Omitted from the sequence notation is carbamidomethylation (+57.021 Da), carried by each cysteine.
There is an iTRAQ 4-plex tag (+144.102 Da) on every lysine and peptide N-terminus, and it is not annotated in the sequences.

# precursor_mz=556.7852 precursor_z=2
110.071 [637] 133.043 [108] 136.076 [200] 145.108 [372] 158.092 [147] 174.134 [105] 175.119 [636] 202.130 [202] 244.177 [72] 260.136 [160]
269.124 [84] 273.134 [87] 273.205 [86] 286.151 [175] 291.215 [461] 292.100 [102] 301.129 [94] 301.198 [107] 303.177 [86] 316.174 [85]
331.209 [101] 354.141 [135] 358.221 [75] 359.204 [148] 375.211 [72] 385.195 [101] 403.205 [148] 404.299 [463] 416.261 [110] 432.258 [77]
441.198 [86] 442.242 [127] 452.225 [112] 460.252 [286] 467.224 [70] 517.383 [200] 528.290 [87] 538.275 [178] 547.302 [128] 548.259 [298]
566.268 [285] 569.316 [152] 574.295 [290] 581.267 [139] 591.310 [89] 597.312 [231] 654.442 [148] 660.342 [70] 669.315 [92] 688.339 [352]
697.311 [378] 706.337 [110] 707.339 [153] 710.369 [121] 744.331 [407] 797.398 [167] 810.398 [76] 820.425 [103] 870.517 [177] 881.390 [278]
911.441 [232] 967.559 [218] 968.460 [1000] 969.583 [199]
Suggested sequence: GNSYMIQR
Conf.: firm
Molecular formula: C44[13C]3H77N14[15N]O14S
Error: -0.7 ppm
Cleavages seen: 7 of 7
Source protein: Integrin alpha-3 (Itga3, Q62470)
Position in protein: 222-229
Taxon: Mus musculus
Measured neutral mass: 1111.556 Da
Residues the ladder does not order: none
Explained peaks:
136.076	Y immonium
145.108	tag ion
158.092	y1-NH3
174.134	a1
175.119	y1
202.130	b1
286.151	y2-NH3
303.177	y2
316.174	b2
375.211	a3
385.195	b3-H2O
403.205	b3
416.261	y3
538.275	a4
547.302	y4
548.259	b4-H2O
566.268	b4
669.315	a5
697.311	b5
710.369	y5
797.398	y6
810.398	b6
911.441	y7

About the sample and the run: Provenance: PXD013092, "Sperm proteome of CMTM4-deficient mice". Sample from Mus musculus. The sample: material: sperm; itraq mix: Cmtm4 knockout and wild type. Digestion protease: trypsin. Measurements were performed with Q Exactive as the instrument.